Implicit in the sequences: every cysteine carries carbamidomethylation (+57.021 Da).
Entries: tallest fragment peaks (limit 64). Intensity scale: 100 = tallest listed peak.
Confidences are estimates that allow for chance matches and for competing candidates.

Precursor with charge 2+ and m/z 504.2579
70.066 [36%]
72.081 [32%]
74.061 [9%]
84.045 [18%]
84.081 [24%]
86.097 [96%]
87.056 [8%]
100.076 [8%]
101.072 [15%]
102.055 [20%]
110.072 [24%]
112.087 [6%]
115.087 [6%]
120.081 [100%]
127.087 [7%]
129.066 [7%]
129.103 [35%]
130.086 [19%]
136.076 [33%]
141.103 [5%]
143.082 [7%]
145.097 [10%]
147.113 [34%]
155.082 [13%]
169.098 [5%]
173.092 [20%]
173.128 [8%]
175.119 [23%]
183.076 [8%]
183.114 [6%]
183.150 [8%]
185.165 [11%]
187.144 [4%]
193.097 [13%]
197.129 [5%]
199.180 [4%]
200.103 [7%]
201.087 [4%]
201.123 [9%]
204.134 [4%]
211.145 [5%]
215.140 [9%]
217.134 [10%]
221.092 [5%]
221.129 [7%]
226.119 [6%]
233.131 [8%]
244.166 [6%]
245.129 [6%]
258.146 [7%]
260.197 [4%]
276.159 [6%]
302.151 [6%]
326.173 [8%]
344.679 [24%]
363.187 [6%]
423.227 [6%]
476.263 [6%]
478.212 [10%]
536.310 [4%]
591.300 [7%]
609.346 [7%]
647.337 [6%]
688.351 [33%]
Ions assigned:
* 147.113 = y1+ +K
* 276.159 = y2+ +E
* 363.187 = y3+ +S
* 478.212 = y4+ +D
* 591.300 = y5+ +L
* 688.351 = y6+ +P
* 344.679 = y6++
* 173.092 = b2+ +AT
* 129.103 = y1-H2O+
* 130.086 = y1-NH3+
* 258.146 = y2-H2O+
* 155.082 = b2-H2O+
* 302.151 = b3-H2O+
* 145.097 = a2+
* 183.150 = PL-CO internal
* 211.145 = PL internal
* 217.134 = FP-CO internal
* 245.129 = FP internal
* 326.173 = PLD internal
* 70.066 = immonium P
* 74.061 = immonium T
* 84.045 = immonium E-H2O
* 84.081 = immonium K-NH3
* 86.097 = immonium L/I
* 102.055 = immonium E
* 120.081 = immonium F
Proposed peptide: ATFPLDSEK (99%)
Mass error: +4.1 ppm | Explained intensity: 63% | Organism: Caenorhabditis elegans | Observed mass: 1006.501 Da | Order not shown by the fragments: A1-T2

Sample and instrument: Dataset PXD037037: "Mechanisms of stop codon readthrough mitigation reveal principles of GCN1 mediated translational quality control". Organisms in this study: Caenorhabditis elegans and Homo sapiens. Protein digestion was performed with trypsin. The measurements used Q Exactive HF as the mass spectrometer and HCD for fragmentation.